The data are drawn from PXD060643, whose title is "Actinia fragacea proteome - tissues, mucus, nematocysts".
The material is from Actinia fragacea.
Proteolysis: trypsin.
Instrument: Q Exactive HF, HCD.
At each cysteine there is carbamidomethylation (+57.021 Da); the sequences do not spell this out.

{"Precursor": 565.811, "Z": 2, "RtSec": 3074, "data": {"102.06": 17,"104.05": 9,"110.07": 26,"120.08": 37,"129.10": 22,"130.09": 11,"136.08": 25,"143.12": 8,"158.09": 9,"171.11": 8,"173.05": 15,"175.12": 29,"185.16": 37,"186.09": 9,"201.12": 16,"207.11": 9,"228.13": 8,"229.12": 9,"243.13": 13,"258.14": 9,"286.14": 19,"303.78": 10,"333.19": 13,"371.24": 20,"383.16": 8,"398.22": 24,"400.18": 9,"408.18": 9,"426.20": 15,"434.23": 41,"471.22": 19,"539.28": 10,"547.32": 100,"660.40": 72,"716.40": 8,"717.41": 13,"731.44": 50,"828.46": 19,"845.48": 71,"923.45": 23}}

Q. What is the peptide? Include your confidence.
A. DGLNAILTSAR
Posterior probability: 99%
Lower-ranked matches: -

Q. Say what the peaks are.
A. 143.12 internal-GL-CO; 158.09 y(1)-NH3; 171.11 internal-GL; 173.05 b(2); 175.12 y(1); 186.09 internal-NA; 228.13 internal-LN; 258.14 a(3); 286.14 b(3); 333.19 y(3); 383.16 b(4)-NH3; 400.18 b(4); 434.23 y(4); 471.22 b(5); 547.32 y(5); 660.40 y(6); 731.44 y(7); 828.46 y(8)-NH3; 845.48 y(8)

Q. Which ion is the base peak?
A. m/z 547.32: y(5), the last 5 residues (LTSAR), charge 1+.

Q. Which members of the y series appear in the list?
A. y1, y3, y4, y5, y6, y7 and y8.

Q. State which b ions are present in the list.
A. b2, b3, b4 and b5.